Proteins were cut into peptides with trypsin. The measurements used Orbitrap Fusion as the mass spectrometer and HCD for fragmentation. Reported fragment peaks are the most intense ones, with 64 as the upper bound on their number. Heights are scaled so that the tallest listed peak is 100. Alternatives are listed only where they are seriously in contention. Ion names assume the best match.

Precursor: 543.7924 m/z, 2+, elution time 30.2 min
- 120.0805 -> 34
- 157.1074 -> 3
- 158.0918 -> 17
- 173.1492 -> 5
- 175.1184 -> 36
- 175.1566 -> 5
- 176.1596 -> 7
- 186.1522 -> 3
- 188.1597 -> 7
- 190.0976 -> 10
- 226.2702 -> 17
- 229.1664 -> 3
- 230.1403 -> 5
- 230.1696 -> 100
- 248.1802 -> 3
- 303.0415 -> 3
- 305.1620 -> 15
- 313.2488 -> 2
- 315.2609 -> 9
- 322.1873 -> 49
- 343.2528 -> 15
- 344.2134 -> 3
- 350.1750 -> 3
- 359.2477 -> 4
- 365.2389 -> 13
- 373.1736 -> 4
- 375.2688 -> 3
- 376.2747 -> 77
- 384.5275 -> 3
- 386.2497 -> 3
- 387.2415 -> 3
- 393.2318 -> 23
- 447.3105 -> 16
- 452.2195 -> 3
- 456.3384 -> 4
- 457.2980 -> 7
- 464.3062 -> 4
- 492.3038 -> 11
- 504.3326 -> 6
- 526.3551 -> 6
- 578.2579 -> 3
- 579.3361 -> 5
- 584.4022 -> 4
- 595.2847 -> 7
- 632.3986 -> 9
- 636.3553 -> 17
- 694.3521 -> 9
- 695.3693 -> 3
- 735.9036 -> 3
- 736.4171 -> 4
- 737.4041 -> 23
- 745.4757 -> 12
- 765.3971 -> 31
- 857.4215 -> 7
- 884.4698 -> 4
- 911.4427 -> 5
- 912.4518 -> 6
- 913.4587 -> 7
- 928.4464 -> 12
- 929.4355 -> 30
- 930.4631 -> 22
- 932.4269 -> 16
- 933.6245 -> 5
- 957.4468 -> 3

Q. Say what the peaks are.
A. y1 +R 175.1184, y2 +F 322.1873, y5 +SGE 595.2847, y6 +V 694.3521, b1 +(+229.16)-Y 393.2318, b2 +V 492.3038, b3 +S 579.3361, b4 +G 636.3553, b5 +E 765.3971, b6 +F 912.4518, y1-H2O 157.1074, y1-NH3 158.0918, y2-NH3 305.1620, y5-NH3 578.2579, a1 365.2389, a2 464.3062, a5 737.4041, a6 884.4698, internal VSGE 373.1736, imm F 120.0805, whole tag 230.1696, b6 isotope 913.4587

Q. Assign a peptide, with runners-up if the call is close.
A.
#1 (+229.16)-YVSGEFR 0.99